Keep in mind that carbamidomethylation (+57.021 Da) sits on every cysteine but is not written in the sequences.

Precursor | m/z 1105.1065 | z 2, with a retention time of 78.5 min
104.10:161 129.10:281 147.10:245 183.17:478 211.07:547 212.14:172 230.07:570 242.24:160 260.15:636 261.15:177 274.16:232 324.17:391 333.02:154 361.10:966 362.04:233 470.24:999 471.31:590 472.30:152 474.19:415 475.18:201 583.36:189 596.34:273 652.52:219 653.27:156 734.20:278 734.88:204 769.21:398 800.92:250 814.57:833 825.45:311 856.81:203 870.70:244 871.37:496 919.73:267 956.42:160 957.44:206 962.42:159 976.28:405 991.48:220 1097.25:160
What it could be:
1. NDMLVGGIRPHLYCLPILK (0.99)
Modifications: only the fixed ones; Formula: C100H165N27O25S2; Calculated mass: 2208.1911 Da; Mass error: +3.3 ppm; Intensity explained: 42%; Bond coverage: 9 of 18; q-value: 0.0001; Residues whose order the peaks leave open: N1-D2, V5-R9, P10-L12, Y13-C14, P16-I17
Peak identities: M immonium 104.10; y1-H2O 129.10; y1 147.10; b2 230.07; y2-H2O 242.24; y2 260.15; a3 333.02; b3 361.10; b3+i 362.04; y4 470.24; b4 474.19; y5 583.36; b12^2 652.52; b15^2 870.70; b9 956.42

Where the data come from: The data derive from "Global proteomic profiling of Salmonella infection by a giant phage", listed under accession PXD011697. The sample originates from Salmonella phage SPN3US. Digestion protease: trypsin. Spectra from Orbitrap Fusion Lumos. Low-resolution MS/MS; allow 0.5 m/z on fragment masses.